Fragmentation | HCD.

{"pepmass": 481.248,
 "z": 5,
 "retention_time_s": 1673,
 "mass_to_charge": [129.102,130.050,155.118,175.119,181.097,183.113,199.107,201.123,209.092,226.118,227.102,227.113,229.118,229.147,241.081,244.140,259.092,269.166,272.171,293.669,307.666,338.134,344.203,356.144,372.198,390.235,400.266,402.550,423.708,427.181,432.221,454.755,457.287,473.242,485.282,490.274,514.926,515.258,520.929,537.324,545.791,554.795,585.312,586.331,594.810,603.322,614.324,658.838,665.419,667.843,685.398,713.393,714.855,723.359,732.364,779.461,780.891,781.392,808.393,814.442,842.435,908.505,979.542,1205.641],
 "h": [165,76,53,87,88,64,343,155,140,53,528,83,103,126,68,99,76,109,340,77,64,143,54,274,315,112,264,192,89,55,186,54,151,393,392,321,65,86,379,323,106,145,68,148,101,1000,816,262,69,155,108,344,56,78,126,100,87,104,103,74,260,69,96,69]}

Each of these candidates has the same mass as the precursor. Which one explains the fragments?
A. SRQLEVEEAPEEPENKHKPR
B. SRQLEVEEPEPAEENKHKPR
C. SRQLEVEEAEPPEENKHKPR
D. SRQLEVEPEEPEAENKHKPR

Answer: D (SRQLEVEPEEPEAENKHKPR).

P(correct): 99%
Ion assignments: y10++ = 603.322 | b5 = 614.324 | internal-EP = 227.102 | b4 = 485.282 | y13+++ = 520.929 | b6 = 713.393 | internal-EP-CO = 199.107 | y2 = 272.171 | y4 = 537.324 | y8++ = 490.274 | b3 = 372.198 | internal-EPE = 356.144 | y3 = 400.266 | y11-H2O++ = 658.838 | b7 = 842.435 | y10+++ = 402.550 | internal-EV-CO = 201.123 | y11++ = 667.843 | a4 = 457.287 | a5 = 586.331 | y9++ = 554.795 | internal-EPE-H2O = 338.134 | internal-EP-H2O = 209.092 | y12++ = 732.364 | y6++ = 390.235 | y4++ = 269.166 | a6 = 685.398 | y9-H2O++ = 545.791 | y13++ isotope = 781.392 | internal-EV = 229.118 | y10-NH3++ = 594.810 | y6 = 779.461 | b2 = 244.140 | y8 = 979.542 | y1 = 175.119 | y13++ = 780.891 | b2-NH3 = 227.113 | y12-H2O++ = 723.359 | internal-EE = 259.092 | a7 = 814.442 | y7 = 908.505 | y5 = 665.419 | y10 = 1205.641 | internal-EE-H2O = 241.081 | b5++ = 307.666 | internal-EPEA = 427.181 | y7++ = 454.755 | a3 = 344.203